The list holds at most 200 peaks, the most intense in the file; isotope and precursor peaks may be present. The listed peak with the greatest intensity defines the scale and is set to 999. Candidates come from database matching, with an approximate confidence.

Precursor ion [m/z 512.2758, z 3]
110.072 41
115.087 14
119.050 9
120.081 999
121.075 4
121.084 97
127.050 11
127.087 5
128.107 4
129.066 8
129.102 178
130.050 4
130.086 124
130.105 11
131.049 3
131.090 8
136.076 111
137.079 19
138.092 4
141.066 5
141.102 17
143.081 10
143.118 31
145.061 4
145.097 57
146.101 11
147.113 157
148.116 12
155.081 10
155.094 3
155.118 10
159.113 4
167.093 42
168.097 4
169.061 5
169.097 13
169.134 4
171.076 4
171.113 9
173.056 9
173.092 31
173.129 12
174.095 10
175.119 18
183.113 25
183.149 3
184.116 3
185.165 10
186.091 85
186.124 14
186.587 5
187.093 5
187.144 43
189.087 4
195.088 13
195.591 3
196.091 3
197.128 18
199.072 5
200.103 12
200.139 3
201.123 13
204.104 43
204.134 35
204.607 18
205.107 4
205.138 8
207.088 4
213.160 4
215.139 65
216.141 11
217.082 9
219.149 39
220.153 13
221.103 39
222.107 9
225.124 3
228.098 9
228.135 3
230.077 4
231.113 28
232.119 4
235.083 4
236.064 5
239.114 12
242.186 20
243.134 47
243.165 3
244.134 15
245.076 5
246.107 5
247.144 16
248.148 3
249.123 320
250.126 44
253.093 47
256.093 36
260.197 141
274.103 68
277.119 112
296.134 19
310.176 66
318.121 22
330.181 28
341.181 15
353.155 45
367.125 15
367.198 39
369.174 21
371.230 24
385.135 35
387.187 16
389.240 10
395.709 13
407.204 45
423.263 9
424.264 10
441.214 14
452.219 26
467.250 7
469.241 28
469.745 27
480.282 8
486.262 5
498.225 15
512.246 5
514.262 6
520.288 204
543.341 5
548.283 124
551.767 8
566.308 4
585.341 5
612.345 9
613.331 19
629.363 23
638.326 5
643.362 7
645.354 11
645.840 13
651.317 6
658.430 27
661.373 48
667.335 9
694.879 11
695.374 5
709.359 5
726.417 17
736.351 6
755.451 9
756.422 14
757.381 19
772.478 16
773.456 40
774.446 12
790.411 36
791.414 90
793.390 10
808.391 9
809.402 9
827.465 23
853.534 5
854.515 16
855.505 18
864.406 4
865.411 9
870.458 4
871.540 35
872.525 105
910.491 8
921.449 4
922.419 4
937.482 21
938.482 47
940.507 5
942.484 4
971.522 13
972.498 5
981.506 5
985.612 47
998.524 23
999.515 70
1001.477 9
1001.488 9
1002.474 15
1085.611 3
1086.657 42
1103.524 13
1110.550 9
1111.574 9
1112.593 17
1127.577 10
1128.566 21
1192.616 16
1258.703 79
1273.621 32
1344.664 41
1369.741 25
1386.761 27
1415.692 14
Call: FEGDTLVN[Deamidated]RIELK
Estimated probability: 98%
Mass error: +1.1 ppm; Share of listed intensity explained: 52%; Backbone bonds with an ion: 9 of 12; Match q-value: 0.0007; Source protein: Green fluorescent protein (GFP, P42212); Location: 114-126; Neutral mass: 1533.806 Da; Stretches of unproven order: F1-E2, G3-D4, R9-I10
Fragment ions: 120.081 -> imm(F), 249.123 -> a2, 129.102 -> y1-H2O, 147.113 -> y1, 260.197 -> y2, 130.086 -> y1-NH3, 277.119 -> b2, 872.525 -> y7, 121.084 -> imm(F) M+1, 1258.703 -> y11, 274.103 -> internal GDT, 215.139 -> internal TL, 985.612 -> y8, 243.134 -> internal IE, 250.126 -> a2 M+1, 187.144 -> internal TL-CO, 1086.657 -> y9, 773.456 -> y6, 256.093 -> internal GDT-H2O, 658.430 -> y5, 1369.741 -> y12-H2O, 371.230 -> y3-H2O, 1128.566 -> b10-H2O, 242.186 -> y2-H2O, 197.128 -> internal TL-H2O, 855.505 -> y7-NH3, 387.187 -> internal GDTL, 854.515 -> y7-H2O, 244.134 -> internal IE M+1, 756.422 -> y6-NH3, 148.116 -> y1 M+1, 130.105 -> y1-H2O M+1, 216.141 -> internal TL M+1, 185.165 -> internal LV-CO, 389.240 -> y3, 173.056 -> internal GD, 217.082 -> internal DT, 755.451 -> y6-H2O, 131.090 -> y1-NH3 M+1, 514.262 -> internal N[Deamidated]RIE, 638.326 -> b11^2+, 199.072 -> internal DT-H2O, 213.160 -> internal LV, 189.087 -> internal DT-CO, 145.061 -> internal GD-CO, 225.124 -> internal IE-H2O

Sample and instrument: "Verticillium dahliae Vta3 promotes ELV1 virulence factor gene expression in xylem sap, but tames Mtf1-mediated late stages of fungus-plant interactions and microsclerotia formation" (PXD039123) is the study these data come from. Sample source (organism): Verticillium dahliae JR2. Conditions of this sample: strain: JR2; material: mycelium; medium: potato dextrose medium; time: 5 days growth; extract: GFP-Trap pull-down eluate. Peptides were produced with trypsin as the protease. Run on Q Exactive HF. Note that fragments of known charge are reported as if singly charged.